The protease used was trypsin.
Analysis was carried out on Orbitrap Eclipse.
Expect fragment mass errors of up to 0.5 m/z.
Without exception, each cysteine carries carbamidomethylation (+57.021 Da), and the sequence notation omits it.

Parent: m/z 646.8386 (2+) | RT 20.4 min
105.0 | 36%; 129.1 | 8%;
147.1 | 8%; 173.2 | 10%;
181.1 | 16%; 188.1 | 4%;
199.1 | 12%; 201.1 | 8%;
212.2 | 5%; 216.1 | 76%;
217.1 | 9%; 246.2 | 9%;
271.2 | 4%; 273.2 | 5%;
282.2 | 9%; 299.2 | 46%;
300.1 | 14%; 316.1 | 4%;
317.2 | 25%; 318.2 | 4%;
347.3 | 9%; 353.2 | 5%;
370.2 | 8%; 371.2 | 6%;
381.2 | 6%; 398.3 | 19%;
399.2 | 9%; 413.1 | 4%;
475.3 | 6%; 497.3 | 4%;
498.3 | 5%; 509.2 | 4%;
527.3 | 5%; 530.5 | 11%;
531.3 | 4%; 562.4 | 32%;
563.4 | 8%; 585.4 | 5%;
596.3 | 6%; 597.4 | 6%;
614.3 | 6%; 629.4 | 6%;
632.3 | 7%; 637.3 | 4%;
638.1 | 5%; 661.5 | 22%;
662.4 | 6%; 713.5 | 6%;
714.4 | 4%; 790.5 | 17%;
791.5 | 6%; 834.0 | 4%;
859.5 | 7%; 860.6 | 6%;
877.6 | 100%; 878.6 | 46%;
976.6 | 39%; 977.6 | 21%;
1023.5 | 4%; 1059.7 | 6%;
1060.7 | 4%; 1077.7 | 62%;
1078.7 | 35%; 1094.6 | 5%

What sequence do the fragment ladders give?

Precursor at m/z 646.8386 and 2+, hence neutral mass 1291.663 Da.

The y series goes from the C-terminus, and its starting value is water plus a proton (19.018):
y1 147.1: +128.1 = K/Q
y2 246.2: +99.1 = V
y3 347.3: +101.1 = T
y5 562.4: +215.1 = a gap that may be K/Q + S, or N + T (this step gives no order)
y6 661.5: +99.1 = V
y7 790.5: +129.0 = E
y8 877.6: +87.1 = S
y9 976.6: +99.0 = V
y10 1077.7: +101.1 = T
How far from the last y ion to MH+? 215.0 = a gap that may be K/Q + S, or N + T (this step gives no order)

b series, N-terminal residue first, counted from a proton (1.007):
b2 216.1: +215.1 = a gap that may be K/Q + S, or N + T (this step gives no order)
b3 317.2: +101.1 = T
b 632.3: +315.1 = a gap that may be E + W (this step gives no order)

Partial sequence: [gap 215.1]TVSEV[gap 215.1]TV(K/Q).

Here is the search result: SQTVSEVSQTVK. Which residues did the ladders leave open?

The gap of 215.1 is SQ, calculated 215.091.
The gap of 215.1 is SQ, calculated 215.091.
Peptide mass: 1291.662 Da (calculated).

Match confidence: 99%
Fragment assignments:
y1-H2O+: 129.1
y1+: 147.1
a2+: 188.1
b2-NH3+: 199.1
b2+: 216.1
y2+: 246.2
b3-H2O+: 299.2
b3+: 317.2
y3+: 347.3
b4-H2O+: 398.3
y10-H2O++: 530.5
y5+: 562.4
y5+ 13C: 563.4
b6-H2O+: 614.3
b6+: 632.3
y6+: 661.5
y6+ 13C: 662.4
b7-H2O+: 713.5
y7+: 790.5
y7+ 13C: 791.5
y8-H2O+: 859.5
y8+: 877.6
y8+ 13C: 878.6
y9+: 976.6
y9+ 13C: 977.6
y10-H2O+: 1059.7
y10-H2O+ 13C: 1060.7
y10+: 1077.7
y10+ 13C: 1078.7